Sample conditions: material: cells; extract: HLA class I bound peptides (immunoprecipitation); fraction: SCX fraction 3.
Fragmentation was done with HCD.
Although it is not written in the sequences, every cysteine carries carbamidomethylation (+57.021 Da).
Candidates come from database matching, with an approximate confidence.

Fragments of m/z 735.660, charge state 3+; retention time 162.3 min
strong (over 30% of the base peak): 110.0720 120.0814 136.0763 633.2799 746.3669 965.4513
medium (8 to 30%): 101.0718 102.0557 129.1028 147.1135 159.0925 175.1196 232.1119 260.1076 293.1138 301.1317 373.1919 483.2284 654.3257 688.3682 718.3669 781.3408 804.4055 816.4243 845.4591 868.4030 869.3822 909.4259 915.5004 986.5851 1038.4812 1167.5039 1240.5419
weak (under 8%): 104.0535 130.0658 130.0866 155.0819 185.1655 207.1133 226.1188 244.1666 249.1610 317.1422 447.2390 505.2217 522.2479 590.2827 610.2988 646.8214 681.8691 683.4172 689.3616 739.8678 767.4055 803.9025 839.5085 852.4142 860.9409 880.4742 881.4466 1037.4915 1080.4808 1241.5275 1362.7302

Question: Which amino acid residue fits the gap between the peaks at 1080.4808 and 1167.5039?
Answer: The separation is 87.0231, consistent with serine (S) at residue mass 87.0320.

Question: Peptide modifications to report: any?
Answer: Yes, specifically deamidation on Q8.

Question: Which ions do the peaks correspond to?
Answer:
m/z 101.0718: imm(Q)
m/z 110.0720: imm(H)
m/z 120.0814: imm(F)
m/z 129.1028: y1-H2O
m/z 130.0866: y1-NH3
m/z 136.0763: imm(Y)
m/z 147.1135: y1
m/z 159.0925: imm(W)
m/z 293.1138: int. YQ(+0.98)
m/z 301.1317: b2
m/z 317.1422: b5^2
m/z 373.1919: y3-NH3
m/z 447.2390: y4
m/z 483.2284: y9^2
m/z 505.2217: b4
m/z 610.2988: y5
m/z 633.2799: b5
m/z 718.3669: a6
m/z 746.3669: b6
m/z 868.4030: y8
m/z 909.4259: b7
m/z 965.4513: y9
m/z 1038.4812: b8
m/z 1080.4808: y10
m/z 1167.5039: y11
m/z 1240.5419: b10

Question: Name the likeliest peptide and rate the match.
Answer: HYGFQLYQ(+0.98)SDPSGNYGGWK (90%); else HYGFQLYQSDPSGNYGGWK isolated at M+1 (10%)
The extra dalton could be deamidation or an isotope peak.